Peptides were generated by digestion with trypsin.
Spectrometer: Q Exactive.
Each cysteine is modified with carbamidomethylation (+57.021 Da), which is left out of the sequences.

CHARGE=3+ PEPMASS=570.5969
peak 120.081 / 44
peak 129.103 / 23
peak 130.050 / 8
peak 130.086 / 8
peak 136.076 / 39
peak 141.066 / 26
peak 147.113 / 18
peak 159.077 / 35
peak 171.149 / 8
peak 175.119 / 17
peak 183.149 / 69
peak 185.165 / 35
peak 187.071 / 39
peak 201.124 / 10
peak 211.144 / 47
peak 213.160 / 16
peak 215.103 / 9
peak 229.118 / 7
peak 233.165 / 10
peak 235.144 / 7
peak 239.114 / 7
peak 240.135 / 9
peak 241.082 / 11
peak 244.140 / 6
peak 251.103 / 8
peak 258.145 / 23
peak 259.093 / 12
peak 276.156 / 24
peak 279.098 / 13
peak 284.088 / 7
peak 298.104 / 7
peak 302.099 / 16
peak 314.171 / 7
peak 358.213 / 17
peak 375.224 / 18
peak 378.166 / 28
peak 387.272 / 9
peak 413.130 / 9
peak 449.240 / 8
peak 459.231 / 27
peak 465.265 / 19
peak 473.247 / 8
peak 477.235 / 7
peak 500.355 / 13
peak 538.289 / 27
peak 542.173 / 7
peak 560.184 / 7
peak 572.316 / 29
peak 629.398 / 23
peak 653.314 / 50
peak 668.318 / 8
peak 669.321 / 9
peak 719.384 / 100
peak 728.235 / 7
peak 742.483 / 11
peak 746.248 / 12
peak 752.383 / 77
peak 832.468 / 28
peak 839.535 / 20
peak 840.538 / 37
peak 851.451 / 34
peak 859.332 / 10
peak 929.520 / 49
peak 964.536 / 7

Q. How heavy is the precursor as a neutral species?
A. By the relation M = (m/z − 1.00728) × 3, M is 1708.769 Da.

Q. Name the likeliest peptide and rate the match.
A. GEDGEEELVVDYVEK
Match confidence: very high, 99%

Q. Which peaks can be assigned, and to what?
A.
129.103 y1-H2O+
130.086 y1-NH3+
136.076 imm(Y)
147.113 y1+
159.077 a2+
187.071 b2+
258.145 y2-H2O+
276.156 y2+
284.088 b3-H2O+
302.099 b3+
314.171 int(VVD)
375.224 y3+
378.166 int(VDY)
477.235 int(VVDY)
538.289 y4+
653.314 y5+
728.235 b7-H2O+
746.248 b7+
752.383 y6+
851.451 y7+
859.332 b8+
964.536 y8+

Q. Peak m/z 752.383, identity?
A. The ion y6+ accounts for m/z 752.383: the last 6 residues (VDYVEK), charge 1+.

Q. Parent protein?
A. 10-formyltetrahydrofolate dehydrogenase (aldh1l1, A0A8P4KKV0), residues 396 to 410.

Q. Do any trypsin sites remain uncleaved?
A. There are none.

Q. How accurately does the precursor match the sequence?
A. Expected m/z 570.5966; deviation +0.5 ppm.